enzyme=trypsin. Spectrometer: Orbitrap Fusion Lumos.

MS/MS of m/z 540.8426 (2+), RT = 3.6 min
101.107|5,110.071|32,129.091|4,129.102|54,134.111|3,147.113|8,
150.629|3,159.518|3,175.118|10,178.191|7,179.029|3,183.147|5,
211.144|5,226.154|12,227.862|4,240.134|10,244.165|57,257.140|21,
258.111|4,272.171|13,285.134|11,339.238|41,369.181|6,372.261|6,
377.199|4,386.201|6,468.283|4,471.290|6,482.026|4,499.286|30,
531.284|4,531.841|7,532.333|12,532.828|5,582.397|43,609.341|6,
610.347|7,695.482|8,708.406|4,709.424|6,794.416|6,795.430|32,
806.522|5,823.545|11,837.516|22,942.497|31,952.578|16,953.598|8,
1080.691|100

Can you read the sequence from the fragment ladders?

Precursor at m/z 540.8426 and 2+, hence neutral mass 1079.671 Da.

Beginning at water plus a proton (19.018), read the y ions from the C-terminus:
y1 147.113: +128.095 = K
y2 244.165: +97.052 = P
y3 372.261: +128.096 = K
y5 582.397: +210.136 = tentatively L/I + P, order unknown
y6 695.482: +113.085 = L/I
y7 823.545: +128.063 = Q
y8 952.578: +129.033 = E
Gap from the last y ion to MH+: 128.10 = K

For the b series, read from the N-terminus and start from a proton (1.007):
b? 386.201: +385.194 = a gap that this step does not resolve
b? 499.286: +113.085 = L/I
b? 709.424: +210.138 = tentatively L/I + P, order unknown
b? 837.516: +128.092 = K
Step from the final b ion to the whole peptide (MH+ - H2O): 225.15 = tentatively K + P, order unknown

What the steps support is KEQL[210.138]KPK; they leave the rest open. I and L are not distinguished.

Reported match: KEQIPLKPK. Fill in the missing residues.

210.138: PL, 210.137 by calculation
Its calculated mass is 1079.670 Da, and the precursor gives 1079.671.

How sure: confident
Explained peaks:
147.113: y1
244.165: y2
372.261: y3
582.397: y5
695.482: y6
823.545: y7
952.578: y8
386.201: b3
499.286: b4
709.424: b6
837.516: b7
129.102: y1-H2O
226.154: y2-H2O
806.522: y7-NH3
468.283: y8-NH3++
240.134: b2-H2O
369.181: b3-NH3
101.107: a1
471.290: a4
531.841: prec-H2O++
532.333: prec-NH3++
339.238: internal PLK